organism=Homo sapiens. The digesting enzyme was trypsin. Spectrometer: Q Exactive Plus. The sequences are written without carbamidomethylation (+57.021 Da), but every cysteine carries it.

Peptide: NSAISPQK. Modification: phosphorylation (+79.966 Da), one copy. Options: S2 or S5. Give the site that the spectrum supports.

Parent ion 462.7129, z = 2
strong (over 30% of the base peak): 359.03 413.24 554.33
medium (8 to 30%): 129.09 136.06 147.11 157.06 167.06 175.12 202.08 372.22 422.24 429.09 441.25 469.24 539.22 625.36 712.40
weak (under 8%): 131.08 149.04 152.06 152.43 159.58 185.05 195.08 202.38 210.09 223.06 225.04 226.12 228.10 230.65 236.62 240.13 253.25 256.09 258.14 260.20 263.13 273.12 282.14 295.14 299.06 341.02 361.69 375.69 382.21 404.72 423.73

The modification is assigned to S5: NSAIS[+79.9663]PQK. Checked against b2 at 202.08, b3 at 273.12 and y4 at 539.22: S5 fits, no fit for S2.

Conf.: very high
Marked peaks:
554.33: y5-H3PO4
625.36: y6-H3PO4
372.22: y3
441.25: y4-H3PO4
147.11: y1
202.08: b2
712.40: y7-H3PO4
539.22: y4
273.12: b3
256.09: b3-NH3
185.05: b2-NH3
258.14: y2-NH3